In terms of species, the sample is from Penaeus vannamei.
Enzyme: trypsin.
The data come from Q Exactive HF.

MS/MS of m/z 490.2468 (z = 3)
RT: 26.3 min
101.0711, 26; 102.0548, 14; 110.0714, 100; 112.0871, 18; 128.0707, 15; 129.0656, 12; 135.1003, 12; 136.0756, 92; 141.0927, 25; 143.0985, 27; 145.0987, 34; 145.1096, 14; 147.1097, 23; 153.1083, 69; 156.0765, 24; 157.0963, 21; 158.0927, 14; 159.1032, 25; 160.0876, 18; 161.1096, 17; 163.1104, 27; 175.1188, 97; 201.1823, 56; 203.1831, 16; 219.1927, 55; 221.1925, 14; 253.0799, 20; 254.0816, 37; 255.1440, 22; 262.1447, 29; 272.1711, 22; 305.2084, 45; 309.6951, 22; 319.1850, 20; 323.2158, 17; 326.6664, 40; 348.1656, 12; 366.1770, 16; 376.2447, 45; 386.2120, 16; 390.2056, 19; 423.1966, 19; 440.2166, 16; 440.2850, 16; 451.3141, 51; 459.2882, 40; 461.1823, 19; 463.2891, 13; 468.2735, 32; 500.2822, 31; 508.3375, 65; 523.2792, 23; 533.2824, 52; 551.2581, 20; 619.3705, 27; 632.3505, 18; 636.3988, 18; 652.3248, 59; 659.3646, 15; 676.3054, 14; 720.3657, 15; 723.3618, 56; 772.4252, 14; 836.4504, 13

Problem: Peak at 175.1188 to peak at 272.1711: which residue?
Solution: A gap of 97.0523 fits proline (P), residue mass 97.0528.

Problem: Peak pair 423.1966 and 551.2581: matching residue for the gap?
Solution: The two peaks differ by 128.0615; this matches glutamine (Q), residue mass 128.0586.

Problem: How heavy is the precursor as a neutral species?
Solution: 1467.719 Da, calculated as (m/z − 1.00728) × 3.

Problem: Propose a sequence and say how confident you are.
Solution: HDIGQQGTVFNPR, 99%

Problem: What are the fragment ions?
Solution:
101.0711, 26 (immonium Q); 102.0548, 14 (?); 110.0714, 100 (immonium H); 112.0871, 18 (immonium R-NH3); 128.0707, 15 (?); 129.0656, 12 (?); 135.1003, 12 (?); 136.0756, 92 (?); 141.0927, 25 (?); 143.0985, 27 (?); 145.0987, 34 (?); 145.1096, 14 (?); 147.1097, 23 (?); 153.1083, 69 (?); 156.0765, 24 (?); 157.0963, 21 (?); 158.0927, 14 (y1-NH3); 159.1032, 25 (?); 160.0876, 18 (?); 161.1096, 17 (?); 163.1104, 27 (?); 175.1188, 97 (y1); 201.1823, 56 (?); 203.1831, 16 (?); 219.1927, 55 (?); 221.1925, 14 (?); 253.0799, 20 (?); 254.0816, 37 (?); 255.1440, 22 (y2-NH3); 262.1447, 29 (?); 272.1711, 22 (y2); 305.2084, 45 (?); 309.6951, 22 (?); 319.1850, 20 (?); 323.2158, 17 (?); 326.6664, 40 (?); 348.1656, 12 (b3-H2O); 366.1770, 16 (b3); 376.2447, 45 (?); 386.2120, 16 (y3); 390.2056, 19 (?); 423.1966, 19 (b4); 440.2166, 16 (?); 440.2850, 16 (?); 451.3141, 51 (?); 459.2882, 40 (?); 461.1823, 19 (?); 463.2891, 13 (?); 468.2735, 32 (?); 500.2822, 31 (?); 508.3375, 65 (?); 523.2792, 23 (?); 533.2824, 52 (y4); 551.2581, 20 (b5); 619.3705, 27 (?); 632.3505, 18 (y5); 636.3988, 18 (?); 652.3248, 59 (?); 659.3646, 15 (?); 676.3054, 14 (?); 720.3657, 15 (?); 723.3618, 56 (?); 772.4252, 14 (?); 836.4504, 13 (?)

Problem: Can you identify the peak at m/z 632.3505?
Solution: The peak at m/z 632.3505 belongs to y5, i.e. the last 5 residues (VFNPR), charge 1+.